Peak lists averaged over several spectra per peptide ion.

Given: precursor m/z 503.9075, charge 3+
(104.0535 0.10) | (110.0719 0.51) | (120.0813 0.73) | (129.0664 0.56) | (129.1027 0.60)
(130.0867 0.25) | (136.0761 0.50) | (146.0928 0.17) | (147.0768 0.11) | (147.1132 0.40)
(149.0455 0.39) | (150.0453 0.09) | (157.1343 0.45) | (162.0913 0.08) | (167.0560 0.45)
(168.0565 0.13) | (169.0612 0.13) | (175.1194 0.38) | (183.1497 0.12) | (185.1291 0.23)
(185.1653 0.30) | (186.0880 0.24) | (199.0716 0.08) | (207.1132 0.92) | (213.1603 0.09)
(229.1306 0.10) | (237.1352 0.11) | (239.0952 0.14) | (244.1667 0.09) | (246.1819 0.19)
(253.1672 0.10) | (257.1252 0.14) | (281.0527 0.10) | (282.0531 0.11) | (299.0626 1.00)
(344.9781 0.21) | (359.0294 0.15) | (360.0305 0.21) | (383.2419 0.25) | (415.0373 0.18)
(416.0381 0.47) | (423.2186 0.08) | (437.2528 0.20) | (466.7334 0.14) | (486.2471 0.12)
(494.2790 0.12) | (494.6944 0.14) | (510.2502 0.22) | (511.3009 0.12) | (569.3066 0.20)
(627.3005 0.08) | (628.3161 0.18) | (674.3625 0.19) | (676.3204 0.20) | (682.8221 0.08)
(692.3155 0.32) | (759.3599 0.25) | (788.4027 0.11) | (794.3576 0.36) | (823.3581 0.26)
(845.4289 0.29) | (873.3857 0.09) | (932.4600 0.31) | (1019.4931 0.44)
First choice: AGQSFSSGNYQHVK
Estimated confidence: confident, 99%
Alternatives: none
Modifications: none
Formula: C65H96N20O22
Intensity explained: 39%
Bond coverage: 11 of 13
Stretches of unproven order: A1-G2, S4-F5
Peak annotations: H immonium (110.0719); F immonium (120.0813); b2 (129.0664); y1-H2O (129.1027); y1-NH3 (130.0867); Y immonium (136.0761); y1 (147.1132); a3 (229.1306); y2 (246.1819); b3 (257.1252); y3 (383.2419); y7^2 (423.2186); y8^2 (466.7334); y9^2 (510.2502); y4 (511.3009); y11^2 (627.3005); y5 (674.3625); y12-NH3^2 (682.8221); y6 (788.4027); y7 (845.4289); y8 (932.4600); y9 (1019.4931)

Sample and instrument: Sample from Escherichia coli. Which fragmentation method? HCD.